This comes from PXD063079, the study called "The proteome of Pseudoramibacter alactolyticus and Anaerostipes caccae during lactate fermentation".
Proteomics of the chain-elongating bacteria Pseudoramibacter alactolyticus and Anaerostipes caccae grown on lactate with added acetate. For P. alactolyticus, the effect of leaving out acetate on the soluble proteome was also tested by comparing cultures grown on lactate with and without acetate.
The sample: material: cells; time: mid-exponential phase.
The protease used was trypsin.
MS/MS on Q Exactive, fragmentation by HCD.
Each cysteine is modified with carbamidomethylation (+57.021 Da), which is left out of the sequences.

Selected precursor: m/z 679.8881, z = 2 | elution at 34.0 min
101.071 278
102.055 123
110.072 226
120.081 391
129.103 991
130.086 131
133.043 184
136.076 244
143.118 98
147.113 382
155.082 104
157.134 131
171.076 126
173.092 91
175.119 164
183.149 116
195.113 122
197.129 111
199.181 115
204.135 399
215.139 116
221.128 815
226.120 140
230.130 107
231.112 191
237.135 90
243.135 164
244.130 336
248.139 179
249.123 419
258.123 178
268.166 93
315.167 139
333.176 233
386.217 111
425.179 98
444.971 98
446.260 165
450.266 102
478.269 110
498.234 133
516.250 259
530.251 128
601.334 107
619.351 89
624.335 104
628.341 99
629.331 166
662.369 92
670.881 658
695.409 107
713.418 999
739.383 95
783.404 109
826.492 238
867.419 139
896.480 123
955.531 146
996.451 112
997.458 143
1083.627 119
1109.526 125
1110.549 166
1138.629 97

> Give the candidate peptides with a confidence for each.
QFKEIPGILEGK
Confidence in the match: very high, 99%

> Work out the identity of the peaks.
147.113: y1
204.135: y2
333.176: y3
446.260: y4
713.418: y7
826.492: y8
955.531: y9
478.269: y9^2
1083.627: y10
129.103: y1-H2O
130.086: y1-NH3
315.167: y3-H2O
695.409: y7-H2O
258.123: b2-H2O
386.217: b3-H2O
516.250: b4-NH3
628.341: b5-H2O
629.331: b5-NH3
783.404: b7-NH3
896.480: b8-NH3
1138.629: b10-NH3
101.071: a1
248.139: a2
670.881: prec-H2O^2
155.082: PG internal
215.139: EI-CO internal
243.135: EI internal
268.166: IPG internal
102.055: imm. E
120.081: imm. F